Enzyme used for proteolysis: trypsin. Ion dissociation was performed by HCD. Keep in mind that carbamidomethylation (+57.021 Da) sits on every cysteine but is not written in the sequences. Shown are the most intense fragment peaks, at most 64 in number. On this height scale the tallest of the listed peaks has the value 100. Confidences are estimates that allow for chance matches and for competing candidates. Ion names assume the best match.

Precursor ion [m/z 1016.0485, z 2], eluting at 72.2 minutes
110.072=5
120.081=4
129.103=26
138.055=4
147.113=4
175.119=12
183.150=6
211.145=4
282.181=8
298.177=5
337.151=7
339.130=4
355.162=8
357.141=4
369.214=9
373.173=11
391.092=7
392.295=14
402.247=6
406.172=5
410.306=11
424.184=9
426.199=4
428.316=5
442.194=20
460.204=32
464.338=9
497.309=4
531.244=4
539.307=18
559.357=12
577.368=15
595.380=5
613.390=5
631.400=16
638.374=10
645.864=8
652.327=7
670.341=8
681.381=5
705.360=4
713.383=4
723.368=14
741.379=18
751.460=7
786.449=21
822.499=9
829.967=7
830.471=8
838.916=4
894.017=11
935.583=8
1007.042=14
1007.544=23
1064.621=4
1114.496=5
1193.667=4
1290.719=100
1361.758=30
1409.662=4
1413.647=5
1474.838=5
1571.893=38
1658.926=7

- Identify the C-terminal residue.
  It is arginine (R).

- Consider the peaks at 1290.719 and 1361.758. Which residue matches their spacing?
  The match is alanine (A): gap 71.039, residue mass 71.037.

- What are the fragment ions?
  175.12: y1
402.25: y3
539.31: y4
638.37: y5
751.46: y6
822.50: y7
935.58: y8
1064.62: y9
1193.67: y10
1290.72: y11
645.86: y11(2+)
1361.76: y12
681.38: y12(2+)
1474.84: y13
1571.89: y14
786.45: y14(2+)
1658.93: y15
829.97: y15(2+)
894.02: y16(2+)
373.17: b3
460.20: b4
670.34: b6
741.38: b7
355.16: b3-H2O
442.19: b4-H2O
652.33: b6-H2O
723.37: b7-H2O
713.38: a7
1007.04: parent-H2O(2+)
1007.54: parent-NH3(2+)
183.15: PI-CO internal
211.15: PI internal
282.18: PIA internal
298.18: SPI internal
369.21: SPIA internal
110.07: immonium H
830.47: y15(2+) M+1

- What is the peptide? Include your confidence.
  EDKSPIAPEELALVHNLR
Probability: 99%
Could also be: none in contention

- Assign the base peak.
  m/z 1290.719: y11, the last 11 residues (PEELALVHNLR), charge 1+.

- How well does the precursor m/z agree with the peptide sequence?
  The expected m/z is 1016.0471, making the error +1.4 ppm.

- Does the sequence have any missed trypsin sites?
  Yes, 1; the enzyme did not cut after K3.